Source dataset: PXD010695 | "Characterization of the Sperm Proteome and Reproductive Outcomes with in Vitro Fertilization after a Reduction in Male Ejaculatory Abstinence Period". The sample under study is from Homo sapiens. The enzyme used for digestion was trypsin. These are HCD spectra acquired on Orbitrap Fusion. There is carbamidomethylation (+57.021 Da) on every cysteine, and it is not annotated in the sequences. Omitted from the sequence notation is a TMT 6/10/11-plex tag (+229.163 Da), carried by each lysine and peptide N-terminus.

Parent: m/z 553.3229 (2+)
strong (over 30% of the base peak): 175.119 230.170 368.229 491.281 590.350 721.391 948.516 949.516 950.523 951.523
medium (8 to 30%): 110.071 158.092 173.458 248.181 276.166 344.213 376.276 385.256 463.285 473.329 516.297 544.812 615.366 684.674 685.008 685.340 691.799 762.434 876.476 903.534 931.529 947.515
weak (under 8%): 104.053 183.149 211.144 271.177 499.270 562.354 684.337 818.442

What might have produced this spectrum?
NFVMPLR, 0.99

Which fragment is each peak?
Imm-M = 104.053 | y1-NH3 = 158.092 | y1 = 175.119 | internal-PL-CO = 183.149 | internal-PL = 211.144 | cleaved tag = 230.170 | y2-NH3 = 271.177 | b1 = 344.213 | y3-NH3 = 368.229 | y3 = 385.256 | a2 = 463.285 | b2 = 491.281 | y4-NH3 = 499.270 | y4 = 516.297 | precursor-NH3²⁺ = 544.812 | a3 = 562.354 | b3 = 590.350 | y5 = 615.366 | b4 = 721.391 | y6 = 762.434 | b5 = 818.442 | a6 = 903.534 | b6 = 931.529

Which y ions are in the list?
y1, y3, y4, y5 and y6.

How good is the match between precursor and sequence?
Error in ppm: -0.4 (calculated m/z 553.3231).

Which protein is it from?
Potassium channel subfamily U member 1 (KCNU1, A8MYU2), residues 733 to 739.